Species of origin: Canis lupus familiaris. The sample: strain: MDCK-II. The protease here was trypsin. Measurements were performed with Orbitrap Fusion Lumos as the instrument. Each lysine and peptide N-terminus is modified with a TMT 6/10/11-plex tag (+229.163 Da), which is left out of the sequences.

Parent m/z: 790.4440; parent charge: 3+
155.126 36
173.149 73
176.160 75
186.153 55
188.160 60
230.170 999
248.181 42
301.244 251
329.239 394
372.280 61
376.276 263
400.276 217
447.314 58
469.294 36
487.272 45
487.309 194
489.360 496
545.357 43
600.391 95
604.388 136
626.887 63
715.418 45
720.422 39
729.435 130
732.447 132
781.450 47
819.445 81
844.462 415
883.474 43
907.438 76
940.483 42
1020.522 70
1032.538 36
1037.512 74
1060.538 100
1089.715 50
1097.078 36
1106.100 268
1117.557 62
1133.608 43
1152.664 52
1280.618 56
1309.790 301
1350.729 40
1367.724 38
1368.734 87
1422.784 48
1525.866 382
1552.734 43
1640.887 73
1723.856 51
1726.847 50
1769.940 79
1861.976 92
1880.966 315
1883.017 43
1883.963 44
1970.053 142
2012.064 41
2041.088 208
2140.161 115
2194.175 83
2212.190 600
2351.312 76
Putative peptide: VASLEDSEGYKQDLK - 99%
Chemical formula: C96[13C]12H176N21[15N]3O34
Monoisotopic mass: 2368.3094 Da
Share of listed intensity explained: 69%
Bond coverage: 13 of 14
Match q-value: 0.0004
Measured neutral mass: 2368.310 Da
Order taken from the database: S7-E8
Fragment annotation: 376.276 y1, 489.360 y2, 604.388 y3, 732.447 y4, 545.357 y5²⁺, 626.887 y6²⁺, 1309.790 y7, 1525.866 y9, 1640.887 y10, 1769.940 y11, 1883.017 y12, 1970.053 y13, 2041.088 y14, 329.239 b1, 400.276 b2, 487.309 b3, 600.391 b4, 729.435 b5, 844.462 b6, 1060.538 b8, 1117.557 b9, 1280.618 b10, 819.445 b11²⁺, 883.474 b12²⁺, 1880.966 b13, 715.418 y4-NH3, 469.294 b3-H2O, 301.244 a1, 372.280 a2, 1032.538 a8, 230.170 whole tag